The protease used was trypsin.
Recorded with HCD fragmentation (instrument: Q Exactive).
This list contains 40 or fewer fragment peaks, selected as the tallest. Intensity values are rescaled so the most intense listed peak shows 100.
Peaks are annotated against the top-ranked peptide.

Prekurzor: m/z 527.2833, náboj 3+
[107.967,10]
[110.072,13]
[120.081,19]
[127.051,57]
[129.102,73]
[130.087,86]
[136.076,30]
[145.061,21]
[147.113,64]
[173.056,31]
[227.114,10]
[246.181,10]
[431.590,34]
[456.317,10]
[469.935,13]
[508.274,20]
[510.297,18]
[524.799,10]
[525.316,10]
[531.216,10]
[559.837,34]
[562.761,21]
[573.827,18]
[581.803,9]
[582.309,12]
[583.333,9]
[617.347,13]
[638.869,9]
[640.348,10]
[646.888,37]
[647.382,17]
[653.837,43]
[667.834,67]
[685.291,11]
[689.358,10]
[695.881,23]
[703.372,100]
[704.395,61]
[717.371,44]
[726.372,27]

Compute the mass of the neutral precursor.
1578.828 Da; that is (m/z − 1.00728) times 3.

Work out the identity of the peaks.
147.113 -> y1, 246.181 -> y2, 456.317 -> y4, 525.316 -> y9^2, 646.888 -> y11^2, 431.590 -> y11^3, 704.395 -> y12^2, 469.935 -> y12^3, 508.274 -> y13^3, 173.056 -> b2, 531.216 -> b5, 685.291 -> b7, 562.761 -> b10^2, 667.834 -> b12^2, 717.371 -> b13^2, 129.102 -> y1-H2O, 130.087 -> y1-NH3, 695.881 -> y12-NH3^2, 145.061 -> a2

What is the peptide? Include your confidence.
1) GDDSRPGPWRPLVK, 0.99